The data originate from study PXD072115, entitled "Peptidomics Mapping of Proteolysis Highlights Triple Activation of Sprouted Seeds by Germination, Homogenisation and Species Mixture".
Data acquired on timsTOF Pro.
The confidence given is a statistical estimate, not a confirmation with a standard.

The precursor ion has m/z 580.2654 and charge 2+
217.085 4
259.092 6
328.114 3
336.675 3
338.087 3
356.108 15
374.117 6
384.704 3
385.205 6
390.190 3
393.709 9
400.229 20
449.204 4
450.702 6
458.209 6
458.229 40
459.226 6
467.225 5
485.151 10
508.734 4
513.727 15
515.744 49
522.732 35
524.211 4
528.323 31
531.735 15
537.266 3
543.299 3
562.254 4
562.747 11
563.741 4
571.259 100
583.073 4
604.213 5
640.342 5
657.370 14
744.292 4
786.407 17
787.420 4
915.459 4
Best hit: EDEEPWLGGK (confidence 85%)
Molecular formula: C51H74N12O19
Theoretical neutral mass: 1158.5193 Da
Error: -2.6 ppm
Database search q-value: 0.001
Neutral mass: 1158.516 Da
Fragment assignments:
217.085 4 unassigned
259.092 6 int EE
328.114 3 unassigned
336.675 3 unassigned
338.087 3 unassigned
356.108 15 b3-H2O
374.117 6 b3
384.704 3 y7-H2O 2+
385.205 6 unassigned
390.190 3 unassigned
393.709 9 y7 2+
400.229 20 unassigned
449.204 4 unassigned
450.702 6 unassigned
458.209 6 unassigned
458.229 40 y8 2+
459.226 6 unassigned
467.225 5 unassigned
485.151 10 b4-H2O
508.734 4 unassigned
513.727 15 unassigned
515.744 49 y9 2+
522.732 35 unassigned
524.211 4 unassigned
528.323 31 unassigned
531.735 15 unassigned
537.266 3 unassigned
543.299 3 unassigned
562.254 4 unassigned
562.747 11 unassigned
563.741 4 unassigned
571.259 100 precursor-H2O 2+
583.073 4 unassigned
604.213 5 unassigned
640.342 5 y6-NH3
657.370 14 y6
744.292 4 unassigned
786.407 17 y7
787.420 4 unassigned
915.459 4 y8